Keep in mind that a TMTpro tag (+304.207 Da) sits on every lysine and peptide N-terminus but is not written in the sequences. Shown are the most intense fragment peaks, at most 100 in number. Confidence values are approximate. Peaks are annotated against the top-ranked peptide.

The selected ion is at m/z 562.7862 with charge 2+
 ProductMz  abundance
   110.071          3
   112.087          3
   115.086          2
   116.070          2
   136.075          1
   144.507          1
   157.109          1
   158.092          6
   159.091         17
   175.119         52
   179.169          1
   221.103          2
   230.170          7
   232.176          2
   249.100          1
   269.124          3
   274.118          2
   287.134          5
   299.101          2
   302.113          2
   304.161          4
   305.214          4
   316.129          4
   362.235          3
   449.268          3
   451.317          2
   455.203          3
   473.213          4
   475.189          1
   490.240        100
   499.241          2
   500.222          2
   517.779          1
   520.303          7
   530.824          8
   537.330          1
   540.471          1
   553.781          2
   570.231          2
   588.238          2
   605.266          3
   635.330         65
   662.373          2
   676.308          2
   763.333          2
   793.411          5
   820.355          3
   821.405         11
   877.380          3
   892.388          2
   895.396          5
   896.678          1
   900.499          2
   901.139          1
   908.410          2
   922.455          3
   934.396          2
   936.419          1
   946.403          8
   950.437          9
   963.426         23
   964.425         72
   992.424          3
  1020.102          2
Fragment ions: 175.119: y1, 304.161: y2, 490.240: y3, 605.266: y4, 676.308: y5, 763.333: y6, 362.235: b1, 449.268: b2, 520.303: b3, 635.330: b4, 821.405: b5, 157.109: y1-H2O, 158.092: y1-NH3, 287.134: y2-NH3, 473.213: y3-NH3, 588.238: y4-NH3, 793.411: a5, 553.781: precursor-H2O++, 274.118: int DW-CO, 302.113: int DW, 316.129: int WE, 112.087: immonium R-NH3, 159.091: immonium W, 305.214: intact tag
Shortlist:
1. GSADWER, probability 0.99
PTMs: only the fixed ones; Elemental formula: C42[13C]7H74N12[15N]2O16; Precursor error: -0.4 ppm; Backbone bonds with an ion: 6 of 6; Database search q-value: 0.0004; Protein's organism: Mus musculus; Observed mass: 1123.558 Da

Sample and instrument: Origin (species): Mus musculus. The sample: strain: C57BL/6J; genotype: wild type; mixed in run: ages 6, 15, 24 and 30 months. Enzyme used for proteolysis: trypsin. Spectra were acquired on Orbitrap Fusion Lumos.